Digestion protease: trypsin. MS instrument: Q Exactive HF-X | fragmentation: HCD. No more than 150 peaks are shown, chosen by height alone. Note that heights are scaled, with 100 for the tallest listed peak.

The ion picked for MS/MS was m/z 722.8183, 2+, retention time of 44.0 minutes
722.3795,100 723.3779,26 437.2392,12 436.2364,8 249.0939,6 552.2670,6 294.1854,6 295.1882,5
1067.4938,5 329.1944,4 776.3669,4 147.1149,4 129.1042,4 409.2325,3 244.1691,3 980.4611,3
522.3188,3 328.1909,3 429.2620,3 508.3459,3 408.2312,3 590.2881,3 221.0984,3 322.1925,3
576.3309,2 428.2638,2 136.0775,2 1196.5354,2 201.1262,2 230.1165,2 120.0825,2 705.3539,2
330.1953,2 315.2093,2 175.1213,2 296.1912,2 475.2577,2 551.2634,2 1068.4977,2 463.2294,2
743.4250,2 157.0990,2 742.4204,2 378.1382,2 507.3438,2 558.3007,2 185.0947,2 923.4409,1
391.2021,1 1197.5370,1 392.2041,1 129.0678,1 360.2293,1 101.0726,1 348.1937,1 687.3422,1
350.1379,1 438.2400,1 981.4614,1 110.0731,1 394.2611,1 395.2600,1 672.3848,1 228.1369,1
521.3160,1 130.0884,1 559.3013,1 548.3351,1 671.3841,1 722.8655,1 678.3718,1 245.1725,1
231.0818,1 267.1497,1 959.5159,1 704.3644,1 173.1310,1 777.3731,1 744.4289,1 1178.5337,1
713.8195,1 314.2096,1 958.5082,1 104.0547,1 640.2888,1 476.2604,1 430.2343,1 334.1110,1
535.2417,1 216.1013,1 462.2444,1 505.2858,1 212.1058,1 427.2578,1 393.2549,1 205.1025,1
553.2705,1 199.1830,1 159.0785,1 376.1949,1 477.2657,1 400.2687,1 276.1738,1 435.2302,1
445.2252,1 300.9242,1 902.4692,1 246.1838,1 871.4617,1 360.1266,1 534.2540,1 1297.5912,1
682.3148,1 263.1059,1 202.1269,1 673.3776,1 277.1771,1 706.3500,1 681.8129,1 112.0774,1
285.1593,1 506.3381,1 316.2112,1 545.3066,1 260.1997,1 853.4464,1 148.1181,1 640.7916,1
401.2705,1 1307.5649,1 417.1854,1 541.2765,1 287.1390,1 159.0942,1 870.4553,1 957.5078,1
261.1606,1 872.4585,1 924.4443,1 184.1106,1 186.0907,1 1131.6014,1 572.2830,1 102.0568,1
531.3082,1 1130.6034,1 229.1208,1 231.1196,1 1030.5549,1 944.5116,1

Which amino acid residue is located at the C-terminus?
That is lysine (K).

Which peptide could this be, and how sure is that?
M(ox)TESGFWDDNVK
Confidence in the match: 99%
Alternative assignments: none

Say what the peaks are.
{"102.0568": "immonium E", "104.0547": "immonium M", "120.0825": "immonium F", "129.1042": "y1-H2O", "130.0884": "y1-NH3", "147.1149": "y1", "148.1181": "y1 M+1", "159.0942": "immonium W", "185.0947": "b2-CH4SO", "221.0984": "a2", "231.0818": "b2-H2O", "246.1838": "y2", "249.0939": "b2", "360.1266": "b3-H2O", "360.2293": "y3", "378.1382": "b3", "475.2577": "y4", "476.2604": "y4 M+1", "534.2540": "y9²⁺", "590.2881": "y5", "640.2888": "y11-H2O²⁺", "640.7916": "y11-H2O²⁺ M+1", "776.3669": "y6", "777.3731": "y6 M+1", "923.4409": "y7", "924.4443": "y7 M+1", "980.4611": "y8", "981.4614": "y8 M+1", "1067.4938": "y9", "1068.4977": "y9 M+1", "1178.5337": "y10-H2O", "1196.5354": "y10", "1197.5370": "y10 M+1", "1297.5912": "y11"}
Probable second peptide in the scan: AGTMTTVHAYTASQALQDAPK/3 at m/z 721.37, with b2 129.0678, b3 230.1165, y2 244.1691, y3 315.2093, y4 430.2343, y6 671.3841, y7 742.4204, y9 957.5078